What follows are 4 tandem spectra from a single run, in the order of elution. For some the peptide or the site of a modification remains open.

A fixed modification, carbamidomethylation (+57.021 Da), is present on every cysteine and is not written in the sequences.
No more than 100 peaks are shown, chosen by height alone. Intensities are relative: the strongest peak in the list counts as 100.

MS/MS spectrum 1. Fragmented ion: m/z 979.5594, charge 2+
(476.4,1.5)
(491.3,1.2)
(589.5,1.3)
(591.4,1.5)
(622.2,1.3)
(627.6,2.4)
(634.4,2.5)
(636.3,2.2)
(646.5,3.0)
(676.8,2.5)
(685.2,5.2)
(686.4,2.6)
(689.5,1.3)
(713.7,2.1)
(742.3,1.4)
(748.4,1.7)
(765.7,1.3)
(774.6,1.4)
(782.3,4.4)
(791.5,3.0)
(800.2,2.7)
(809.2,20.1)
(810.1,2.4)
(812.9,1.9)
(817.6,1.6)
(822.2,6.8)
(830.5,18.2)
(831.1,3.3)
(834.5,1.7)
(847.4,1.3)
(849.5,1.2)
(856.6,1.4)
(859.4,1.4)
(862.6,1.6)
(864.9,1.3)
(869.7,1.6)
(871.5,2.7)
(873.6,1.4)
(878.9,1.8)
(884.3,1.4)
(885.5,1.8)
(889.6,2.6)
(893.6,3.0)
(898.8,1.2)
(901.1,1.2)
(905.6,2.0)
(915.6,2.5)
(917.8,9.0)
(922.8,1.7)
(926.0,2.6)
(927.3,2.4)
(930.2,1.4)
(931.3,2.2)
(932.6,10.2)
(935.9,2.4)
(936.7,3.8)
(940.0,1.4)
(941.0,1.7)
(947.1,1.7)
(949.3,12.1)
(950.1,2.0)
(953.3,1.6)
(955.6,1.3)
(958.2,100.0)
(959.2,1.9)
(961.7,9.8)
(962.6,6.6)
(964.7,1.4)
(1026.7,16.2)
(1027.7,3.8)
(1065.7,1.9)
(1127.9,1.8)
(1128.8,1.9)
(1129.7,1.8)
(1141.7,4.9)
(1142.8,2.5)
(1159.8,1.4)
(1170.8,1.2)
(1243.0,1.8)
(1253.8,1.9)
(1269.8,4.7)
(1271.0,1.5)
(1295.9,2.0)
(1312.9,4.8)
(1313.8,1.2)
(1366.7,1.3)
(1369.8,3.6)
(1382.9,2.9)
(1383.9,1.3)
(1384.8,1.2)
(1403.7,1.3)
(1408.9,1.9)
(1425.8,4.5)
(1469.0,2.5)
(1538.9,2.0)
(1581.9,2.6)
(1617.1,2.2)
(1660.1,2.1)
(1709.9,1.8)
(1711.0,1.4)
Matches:
1) NALPHLK[+43.0058]DPQIVVIETK	85%
Elemental formula: C88H148N24O26
Protein match: Inositol 2-dehydrogenase/D-chiro-inositol 3-dehydrogenase (iolG, P26935)
Residues: 202-218
Annotation:
646.5 → b6+
713.7 → y12++
782.3 → y13++
830.5 → y14++
915.6 → b8-NH3+
932.6 → b8+
1026.7 → y9+
1027.7 → y9+ 13C
1141.7 → y10+
1142.8 → y10+ 13C
1295.9 → y11-NH3+
1312.9 → y11+
1313.8 → y11+ 13C
1369.8 → b12+
1469.0 → b13+
1581.9 → b14+
1660.1 → y14+

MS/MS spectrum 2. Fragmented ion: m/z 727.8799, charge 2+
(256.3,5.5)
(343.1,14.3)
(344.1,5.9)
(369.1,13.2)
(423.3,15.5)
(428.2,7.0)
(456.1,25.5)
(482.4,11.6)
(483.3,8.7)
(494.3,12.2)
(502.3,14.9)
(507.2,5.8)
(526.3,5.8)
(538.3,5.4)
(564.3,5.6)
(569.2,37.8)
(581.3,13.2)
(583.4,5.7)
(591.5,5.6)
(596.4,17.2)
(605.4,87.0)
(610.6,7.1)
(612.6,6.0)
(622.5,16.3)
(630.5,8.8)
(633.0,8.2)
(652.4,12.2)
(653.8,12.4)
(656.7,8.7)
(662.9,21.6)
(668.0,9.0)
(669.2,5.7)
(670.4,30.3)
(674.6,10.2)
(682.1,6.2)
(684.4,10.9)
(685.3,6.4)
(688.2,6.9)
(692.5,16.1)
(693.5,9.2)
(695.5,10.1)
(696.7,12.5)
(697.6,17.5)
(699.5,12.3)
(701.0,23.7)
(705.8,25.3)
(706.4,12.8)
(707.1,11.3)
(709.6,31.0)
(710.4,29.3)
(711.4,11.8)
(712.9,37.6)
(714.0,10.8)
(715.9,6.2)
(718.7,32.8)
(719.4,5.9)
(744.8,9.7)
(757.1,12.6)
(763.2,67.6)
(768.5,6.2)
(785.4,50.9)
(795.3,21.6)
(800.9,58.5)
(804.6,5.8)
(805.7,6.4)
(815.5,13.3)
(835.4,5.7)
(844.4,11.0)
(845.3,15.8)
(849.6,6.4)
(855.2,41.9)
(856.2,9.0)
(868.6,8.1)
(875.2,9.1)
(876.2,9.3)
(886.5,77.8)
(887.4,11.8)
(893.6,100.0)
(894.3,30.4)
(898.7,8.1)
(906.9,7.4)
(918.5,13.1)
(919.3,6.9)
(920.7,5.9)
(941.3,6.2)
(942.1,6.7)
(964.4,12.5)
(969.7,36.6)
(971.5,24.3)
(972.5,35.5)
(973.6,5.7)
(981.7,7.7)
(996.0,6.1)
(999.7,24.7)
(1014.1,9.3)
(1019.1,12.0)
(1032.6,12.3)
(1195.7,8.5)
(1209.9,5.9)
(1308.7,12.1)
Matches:
1) [+43.0058]-SDPLLTYQAYLK	90%
Elemental formula: C67H103N15O21
Protein match: 2-oxoisovalerate dehydrogenase subunit alpha (bfmBAA, P37940)
Residues: 273-284
Annotation:
343.1 → b3+
423.3 → y3+
428.2 → a4+
456.1 → b4+
494.3 → y4+
569.2 → b5+
605.4 → y10++ or y5-NH3+
622.5 → y5+
652.4 → b6-H2O+
662.9 → y11++
670.4 → b6+
718.7 → prec-H2O++
768.5 → y6-NH3+
785.4 → y6+
815.5 → b7-H2O+
886.5 → y7+
887.4 → y7+ 13C
981.7 → y8-H2O+
999.7 → y8+
1032.6 → b9+
1195.7 → b10+
1209.9 → y10+
1308.7 → b11+

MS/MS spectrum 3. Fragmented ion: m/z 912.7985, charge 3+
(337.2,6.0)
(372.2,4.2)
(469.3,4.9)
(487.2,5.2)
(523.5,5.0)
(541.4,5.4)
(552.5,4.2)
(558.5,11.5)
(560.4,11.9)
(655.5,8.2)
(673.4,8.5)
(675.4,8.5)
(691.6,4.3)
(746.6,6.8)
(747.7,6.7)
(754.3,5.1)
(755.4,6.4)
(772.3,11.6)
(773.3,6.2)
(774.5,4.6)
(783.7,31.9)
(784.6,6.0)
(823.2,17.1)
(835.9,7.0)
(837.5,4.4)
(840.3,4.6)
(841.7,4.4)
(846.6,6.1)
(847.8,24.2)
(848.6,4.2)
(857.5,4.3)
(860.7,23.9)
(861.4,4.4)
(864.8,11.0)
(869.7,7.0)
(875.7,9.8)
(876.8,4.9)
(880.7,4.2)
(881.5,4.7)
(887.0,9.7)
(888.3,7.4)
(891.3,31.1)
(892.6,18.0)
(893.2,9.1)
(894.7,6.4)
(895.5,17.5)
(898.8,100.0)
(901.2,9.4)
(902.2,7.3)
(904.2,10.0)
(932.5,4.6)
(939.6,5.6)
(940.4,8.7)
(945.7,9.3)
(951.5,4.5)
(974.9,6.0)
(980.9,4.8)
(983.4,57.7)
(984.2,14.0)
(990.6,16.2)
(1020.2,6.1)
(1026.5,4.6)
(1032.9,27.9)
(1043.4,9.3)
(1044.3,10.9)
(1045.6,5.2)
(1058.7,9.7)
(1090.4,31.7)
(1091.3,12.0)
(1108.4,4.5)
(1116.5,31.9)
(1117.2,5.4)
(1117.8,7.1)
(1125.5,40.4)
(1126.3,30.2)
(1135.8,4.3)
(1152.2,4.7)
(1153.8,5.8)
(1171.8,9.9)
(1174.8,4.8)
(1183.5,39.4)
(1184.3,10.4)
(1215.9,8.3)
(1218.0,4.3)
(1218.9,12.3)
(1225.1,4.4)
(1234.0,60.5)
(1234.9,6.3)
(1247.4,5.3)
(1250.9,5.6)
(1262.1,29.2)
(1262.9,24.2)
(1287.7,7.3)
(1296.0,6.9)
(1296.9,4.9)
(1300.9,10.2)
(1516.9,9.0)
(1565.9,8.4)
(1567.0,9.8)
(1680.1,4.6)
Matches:
1) [+43.0058]-NLTDADVSALKPFAFIDEADISGRK	75%
Annotation:
372.2 → b3+
469.3 → b4-H2O+
487.2 → b4+
541.4 → b5-NH3+
552.5 → y10++
558.5 → b5+
560.4 → y5+
655.5 → b6-H2O+
673.4 → b6+
675.4 → y6+
746.6 → y7+
755.4 → b7-NH3+
772.3 → b7+
773.3 → b7+ 13C
783.7 → y14++
823.2 → y23+++
847.8 → y15++
857.5 → y8-H2O+
860.7 → y24+++
875.7 → y8+
876.8 → y8+ 13C
904.2 → y16++
939.6 → y17++
983.4 → y18++
990.6 → y9+
1026.5 → b10-NH3+
1032.9 → y19++
1043.4 → b10+
1090.4 → y20++
1125.5 → y21++
1171.8 → b11+
1183.5 → y22++
1234.0 → y23++
1565.9 → y14+
1567.0 → y14+ 13C

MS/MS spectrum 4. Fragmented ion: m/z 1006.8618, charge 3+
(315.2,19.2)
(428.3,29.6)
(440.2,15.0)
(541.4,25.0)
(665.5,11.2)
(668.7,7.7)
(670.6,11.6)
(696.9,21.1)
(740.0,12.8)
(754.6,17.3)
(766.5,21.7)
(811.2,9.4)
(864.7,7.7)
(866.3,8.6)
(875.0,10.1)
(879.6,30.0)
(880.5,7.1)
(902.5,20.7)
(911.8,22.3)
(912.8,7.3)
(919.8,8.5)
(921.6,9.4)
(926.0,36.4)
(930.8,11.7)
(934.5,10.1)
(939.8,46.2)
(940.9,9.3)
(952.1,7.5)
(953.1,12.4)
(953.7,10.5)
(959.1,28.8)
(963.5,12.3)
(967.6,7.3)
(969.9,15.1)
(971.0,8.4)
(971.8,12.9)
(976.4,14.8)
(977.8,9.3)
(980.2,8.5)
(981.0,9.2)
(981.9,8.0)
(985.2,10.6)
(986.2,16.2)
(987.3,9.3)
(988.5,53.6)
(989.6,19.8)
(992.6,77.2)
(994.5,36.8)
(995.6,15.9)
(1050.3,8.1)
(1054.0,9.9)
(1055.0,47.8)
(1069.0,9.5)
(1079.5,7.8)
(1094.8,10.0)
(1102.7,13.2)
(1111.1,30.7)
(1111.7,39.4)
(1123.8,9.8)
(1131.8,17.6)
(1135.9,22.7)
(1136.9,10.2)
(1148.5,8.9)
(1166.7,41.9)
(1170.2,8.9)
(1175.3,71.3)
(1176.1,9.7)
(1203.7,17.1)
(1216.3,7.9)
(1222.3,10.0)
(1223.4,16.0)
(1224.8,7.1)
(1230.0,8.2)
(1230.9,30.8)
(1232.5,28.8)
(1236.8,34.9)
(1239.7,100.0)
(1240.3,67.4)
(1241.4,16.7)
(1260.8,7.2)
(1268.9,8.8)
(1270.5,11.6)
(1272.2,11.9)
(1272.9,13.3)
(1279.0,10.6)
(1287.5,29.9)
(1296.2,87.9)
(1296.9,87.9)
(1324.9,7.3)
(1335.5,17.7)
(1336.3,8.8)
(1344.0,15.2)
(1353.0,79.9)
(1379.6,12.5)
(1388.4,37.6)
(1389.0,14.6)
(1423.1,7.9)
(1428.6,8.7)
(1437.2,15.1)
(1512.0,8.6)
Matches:
1) [+43.0058]-TVAILEQLTEEQLDREIDLTSAFGRK	85%
Elemental formula: C130H216N36O46
Protein match: Uncharacterized protein YjoA (yjoA, O34334)
Residues: 89-114
Annotation:
315.2 → b3+
428.3 → b4+
541.4 → b5+
665.5 → y6+
696.9 → y12++
754.6 → y13++
766.5 → y7+
811.2 → y14++
864.7 → y22+++
875.0 → y15++
879.6 → y8+
880.5 → y8+ 13C
926.0 → y24+++
939.8 → y16++
994.5 → y9+
995.6 → y9+ 13C
1055.0 → y18++
1111.1 → y19++
1175.3 → y20++
1236.8 → y11+
1239.7 → y21++
1296.2 → y22++
1353.0 → y23++
1388.4 → y24++

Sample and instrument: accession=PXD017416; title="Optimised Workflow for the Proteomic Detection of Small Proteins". The sample analysed here came from Bacillus subtilis subsp. subtilis str. 168. Experimental condition: strain: 168 trp+; material: cells; extract: Lys-C digest; method: LTQ Orbitrap Elite, CID. For these spectra the fragmentation method was CID. Low-resolution MS/MS; allow 0.5 m/z on fragment masses.